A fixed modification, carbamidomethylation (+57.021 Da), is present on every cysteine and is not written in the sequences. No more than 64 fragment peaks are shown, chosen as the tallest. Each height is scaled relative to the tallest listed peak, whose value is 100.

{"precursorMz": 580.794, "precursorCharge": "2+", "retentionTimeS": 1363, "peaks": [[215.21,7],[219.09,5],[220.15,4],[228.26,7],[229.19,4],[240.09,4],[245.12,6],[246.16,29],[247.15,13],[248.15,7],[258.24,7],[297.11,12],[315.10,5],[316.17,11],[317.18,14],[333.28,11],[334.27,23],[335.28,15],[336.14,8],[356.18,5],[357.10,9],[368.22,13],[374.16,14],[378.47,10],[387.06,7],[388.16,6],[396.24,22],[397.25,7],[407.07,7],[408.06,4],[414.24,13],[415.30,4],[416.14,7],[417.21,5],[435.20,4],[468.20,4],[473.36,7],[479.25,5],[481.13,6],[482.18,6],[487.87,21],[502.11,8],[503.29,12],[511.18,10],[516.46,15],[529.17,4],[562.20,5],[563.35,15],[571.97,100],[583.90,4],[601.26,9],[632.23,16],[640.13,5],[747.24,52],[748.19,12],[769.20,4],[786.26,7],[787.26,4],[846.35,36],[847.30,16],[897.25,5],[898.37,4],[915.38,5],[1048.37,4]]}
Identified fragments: 246.16 y2; 374.16 y3; 503.29 y4; 632.23 y5; 747.24 y6; 846.35 y7; 487.87 y8++; 516.46 y9++; 315.10 b3; 414.24 b4; 529.17 b5; 787.26 b7; 915.38 b8; 356.18 y3-H2O; 357.10 y3-NH3; 297.11 b3-H2O; 396.24 b4-H2O; 511.18 b5-H2O; 640.13 b6-H2O; 769.20 b7-H2O; 897.25 b8-H2O; 571.97 prec-H2O++; 415.30 b4 isotope; 748.19 y6 isotope; 847.30 y7 isotope
Best hit: EGKVDEEQVK (prob. 0.99)
Modifications: none | Formula: C48H81N13O20 | From protein: Chaperone protein DnaK (dnaK, P17820) | Taxon: Bacillus subtilis | Observed mass: 1159.573 Da | Order not shown by the fragments: V9-K10

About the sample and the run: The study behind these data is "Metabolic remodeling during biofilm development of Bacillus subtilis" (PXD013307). The biological material was derived from Bacillus subtilis subsp. subtilis NCIB 3610 = ATCC 6051 = DSM 10. The sample: strain: NCIB 3610; material: pellicle biofilm cells; time: 32 h. For digestion, trypsin was used. Dissociation method: HCD. The fragment scans are low resolution (about ±0.5 m/z).